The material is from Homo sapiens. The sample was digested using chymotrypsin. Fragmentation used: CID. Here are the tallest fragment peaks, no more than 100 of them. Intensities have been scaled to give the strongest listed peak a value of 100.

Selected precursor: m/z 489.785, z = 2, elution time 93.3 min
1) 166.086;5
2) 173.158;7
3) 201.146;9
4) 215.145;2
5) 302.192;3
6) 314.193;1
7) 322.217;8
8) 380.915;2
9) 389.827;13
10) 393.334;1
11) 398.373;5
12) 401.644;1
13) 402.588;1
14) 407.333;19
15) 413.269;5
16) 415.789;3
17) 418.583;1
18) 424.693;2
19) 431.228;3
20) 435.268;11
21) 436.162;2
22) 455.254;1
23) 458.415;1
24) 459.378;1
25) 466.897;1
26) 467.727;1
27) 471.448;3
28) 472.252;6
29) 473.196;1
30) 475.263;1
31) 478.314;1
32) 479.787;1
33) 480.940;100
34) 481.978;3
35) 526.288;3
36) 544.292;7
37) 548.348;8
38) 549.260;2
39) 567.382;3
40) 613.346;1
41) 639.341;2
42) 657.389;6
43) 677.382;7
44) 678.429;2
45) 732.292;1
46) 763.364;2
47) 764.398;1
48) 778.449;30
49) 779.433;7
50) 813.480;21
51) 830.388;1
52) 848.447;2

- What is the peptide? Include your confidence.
  1. SLTEIIRF, probability 99%

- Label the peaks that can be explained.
  y1+	166.09
y3+	435.27
y4+	548.35
y5+	677.38
y6+	778.45
b4+	431.23
b5+	544.29
b6+	657.39
b7+	813.48
b5-H2O+	526.29

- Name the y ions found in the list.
  y1, y3, y4, y5 and y6.

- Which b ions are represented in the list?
  b4, b5, b6 and b7.

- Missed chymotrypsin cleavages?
  The chain stayed uncut after L2, which makes 1.